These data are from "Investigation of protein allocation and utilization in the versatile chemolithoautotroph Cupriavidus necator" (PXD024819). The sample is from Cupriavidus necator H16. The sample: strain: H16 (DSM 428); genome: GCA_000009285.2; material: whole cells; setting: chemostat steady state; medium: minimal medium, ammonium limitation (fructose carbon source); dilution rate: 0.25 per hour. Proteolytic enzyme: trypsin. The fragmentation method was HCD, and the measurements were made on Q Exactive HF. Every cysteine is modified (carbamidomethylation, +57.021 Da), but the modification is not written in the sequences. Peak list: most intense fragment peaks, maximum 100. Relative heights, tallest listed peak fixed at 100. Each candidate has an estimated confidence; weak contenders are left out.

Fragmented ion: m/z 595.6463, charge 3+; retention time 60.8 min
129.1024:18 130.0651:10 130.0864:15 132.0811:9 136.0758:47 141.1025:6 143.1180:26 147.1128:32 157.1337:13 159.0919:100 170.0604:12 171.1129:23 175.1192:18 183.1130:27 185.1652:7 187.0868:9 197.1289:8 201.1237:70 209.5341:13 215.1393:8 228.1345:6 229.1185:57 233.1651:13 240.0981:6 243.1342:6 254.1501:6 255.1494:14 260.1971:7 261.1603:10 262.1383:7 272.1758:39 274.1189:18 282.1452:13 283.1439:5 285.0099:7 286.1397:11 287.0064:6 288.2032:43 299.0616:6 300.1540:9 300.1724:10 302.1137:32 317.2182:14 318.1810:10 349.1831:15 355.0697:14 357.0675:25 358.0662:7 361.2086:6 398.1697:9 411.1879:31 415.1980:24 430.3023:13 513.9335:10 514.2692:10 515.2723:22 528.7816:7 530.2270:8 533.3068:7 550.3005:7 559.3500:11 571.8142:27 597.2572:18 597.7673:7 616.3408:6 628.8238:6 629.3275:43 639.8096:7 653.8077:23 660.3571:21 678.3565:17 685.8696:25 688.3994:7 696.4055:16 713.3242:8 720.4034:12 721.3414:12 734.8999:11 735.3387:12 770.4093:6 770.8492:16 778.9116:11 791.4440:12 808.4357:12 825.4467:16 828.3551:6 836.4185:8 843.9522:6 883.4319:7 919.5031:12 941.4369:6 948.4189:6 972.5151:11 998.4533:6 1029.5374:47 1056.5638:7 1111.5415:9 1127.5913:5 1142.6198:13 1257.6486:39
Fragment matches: 129.1024: y1-H2O, 130.0864: y1-NH3, 143.1180: internal LG-CO, 147.1128: y1, 159.0919: imm. W, 171.1129: internal LG, 201.1237: a2, 215.1393: internal EI-CO, 229.1185: b2, 243.1342: internal EI, 260.1971: y2, 272.1758: internal WI-CO, 274.1189: internal DW-CO, 282.1452: internal EIG-H2O, 286.1397: internal DLG, 300.1540: internal EIG, 300.1724: internal WI, 302.1137: internal DW, 317.2182: y3, 318.1810: internal LGF, 415.1980: b3, 430.3023: y4, 515.2723: y9++, 530.2270: internal DWID, 559.3500: y5, 571.8142: y10++, 629.3275: y11++, 685.8696: y12++, 696.4055: y6, 778.9116: y13++, 825.4467: y7, 836.4185: y14++, 972.5151: y8, 1029.5374: y9, 1142.6198: y10, 1257.6486: y11
Plausible peptides:
  LDWIDLGFEHEIGIK (0.99)
PTMs: none; Share of listed intensity explained: 54%; Bonds covered: 14 of 14; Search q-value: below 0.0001; Protein match: DUF3644 domain-containing protein (PHG147, Q7WXI7); Protein positions: 32-46; Measured neutral mass: 1783.917 Da; Residues whose order the peaks leave open: none